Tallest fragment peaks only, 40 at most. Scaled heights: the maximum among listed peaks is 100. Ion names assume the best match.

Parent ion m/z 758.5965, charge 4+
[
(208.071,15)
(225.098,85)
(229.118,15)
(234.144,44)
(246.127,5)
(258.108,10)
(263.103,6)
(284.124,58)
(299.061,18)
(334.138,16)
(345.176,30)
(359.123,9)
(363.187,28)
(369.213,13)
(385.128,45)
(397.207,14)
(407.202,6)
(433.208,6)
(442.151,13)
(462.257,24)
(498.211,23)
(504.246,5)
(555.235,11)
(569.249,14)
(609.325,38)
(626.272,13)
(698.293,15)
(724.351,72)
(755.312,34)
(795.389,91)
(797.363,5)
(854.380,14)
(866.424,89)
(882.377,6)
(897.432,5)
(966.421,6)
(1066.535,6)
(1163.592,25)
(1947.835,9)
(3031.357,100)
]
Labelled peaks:
y2: 234.144
y3: 363.187
y4: 462.257
y5: 609.325
y6: 724.351
y7: 795.389
y8: 866.424
y10: 1066.535
y11: 1163.592
b2: 225.098
b3: 385.128
b4: 498.211
b5: 569.249
b6: 755.312
b7: 854.380
y3-18: 345.176
p: 3031.357
VE internal: 229.118
AE(cam) internal: 258.108
DF internal: 263.103
PAD internal: 284.124
ADF internal: 334.138
PSLA internal: 369.213
PADL internal: 397.207
ADFV internal: 433.208
Suggested sequence: SHC(cam)IAE(cam)VENDEMPADLPSLAADFVESK [40%]; else SHC(cam)IAEVE(cam)NDEMPADLPSLAADFVESK [5%]; else SHC(cam)IAEVENDE(cam)MPADLPSLAADFVESK [5%]; else SHC(cam)IAEVEND(cam)EMPADLPSLAADFVESK [5%]
Positional isomers that this scan does not fully resolve.
Observed mass: 3030.357 Da

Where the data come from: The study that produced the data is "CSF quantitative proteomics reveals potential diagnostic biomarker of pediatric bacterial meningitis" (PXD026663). The analysed material came from Homo sapiens. CSF 50 ul, RapigestSF denaturation, DTT reduction, IAM alkylation, overnight trypsin digestion, desalting; nanoLC (EASY-nLC 1000) Q Exactive Plus, 120 min gradient, DDA HCD. Conditions of this sample: material: cerebrospinal fluid. Enzyme: trypsin. Fragment peaks have been charge-reduced to 1+ wherever their charge could be determined.